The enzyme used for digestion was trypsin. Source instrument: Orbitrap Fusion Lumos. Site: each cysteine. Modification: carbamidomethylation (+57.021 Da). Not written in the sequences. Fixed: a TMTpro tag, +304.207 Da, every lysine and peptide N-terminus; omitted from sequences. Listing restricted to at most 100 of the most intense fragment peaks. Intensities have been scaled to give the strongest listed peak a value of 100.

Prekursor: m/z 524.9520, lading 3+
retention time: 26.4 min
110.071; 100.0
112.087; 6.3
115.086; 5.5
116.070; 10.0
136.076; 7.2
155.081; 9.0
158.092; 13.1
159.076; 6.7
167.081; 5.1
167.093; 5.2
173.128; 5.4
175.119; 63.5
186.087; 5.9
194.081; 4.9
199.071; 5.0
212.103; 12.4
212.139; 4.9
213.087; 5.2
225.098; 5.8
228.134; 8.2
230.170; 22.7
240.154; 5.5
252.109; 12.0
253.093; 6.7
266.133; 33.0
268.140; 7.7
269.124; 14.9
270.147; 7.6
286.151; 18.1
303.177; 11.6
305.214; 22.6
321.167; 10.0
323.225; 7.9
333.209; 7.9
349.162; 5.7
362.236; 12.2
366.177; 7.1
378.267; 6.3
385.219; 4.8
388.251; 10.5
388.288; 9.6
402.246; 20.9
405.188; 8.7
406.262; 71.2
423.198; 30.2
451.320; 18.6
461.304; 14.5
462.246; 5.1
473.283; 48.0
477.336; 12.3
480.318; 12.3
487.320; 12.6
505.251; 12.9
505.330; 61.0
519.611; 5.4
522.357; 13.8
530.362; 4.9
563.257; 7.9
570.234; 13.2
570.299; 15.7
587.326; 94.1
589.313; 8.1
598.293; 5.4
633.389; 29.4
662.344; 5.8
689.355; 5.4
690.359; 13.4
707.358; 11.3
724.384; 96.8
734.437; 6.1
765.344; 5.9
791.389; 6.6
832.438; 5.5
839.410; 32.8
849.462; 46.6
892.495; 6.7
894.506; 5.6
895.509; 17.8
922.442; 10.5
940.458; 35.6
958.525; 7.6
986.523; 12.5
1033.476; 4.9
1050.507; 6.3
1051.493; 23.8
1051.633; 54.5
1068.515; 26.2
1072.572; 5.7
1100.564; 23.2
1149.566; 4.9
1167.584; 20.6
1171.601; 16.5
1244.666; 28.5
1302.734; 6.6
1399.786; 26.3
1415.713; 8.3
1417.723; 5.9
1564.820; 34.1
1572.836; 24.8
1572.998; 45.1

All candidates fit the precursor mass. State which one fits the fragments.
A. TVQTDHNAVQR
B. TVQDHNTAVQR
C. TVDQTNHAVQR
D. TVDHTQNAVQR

Answer: A
The counts of b and y ions that match are 18 for A, 12 for B, 12 for C and 12 for D.

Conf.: confident
Peak labels: 110.071 [immonium H]; 724.384 [y6]; 587.326 [y5]; 406.262 [b1]; 175.119 [y1]; 505.330 [b2]; 473.283 [y4]; 849.462 [b5]; 940.458 [y8]; 839.410 [y7]; 633.389 [b3]; 1068.515 [y9]; 1572.836 [p]; 1051.493 [y9-NH3]; 1100.564 [b7]; 305.214 [tag ion]; 402.246 [y3]; 1167.584 [y10]; 286.151 [y2-NH3]; 1171.601 [b8]; 570.299 [y5-NH3]; 158.092 [y1-NH3]; 487.320 [b2-H2O]; 986.523 [b6]; 477.336 [a2]; 252.109 [int HN]; 303.177 [y2]; 707.358 [y6-NH3]; 922.442 [y8-H2O]; 228.134 [int VQ]; 958.525 [a6]; 253.093 [int DH]; 1050.507 [y9-H2O]; 112.087 [immonium R-NH3]; 378.267 [a1]; 734.437 [b4]; 186.087 [int NA]; 225.098 [int DH-CO]; 1072.572 [a7]; 832.438 [b5-NH3]; 1149.566 [y10-H2O]; 385.219 [y3-NH3]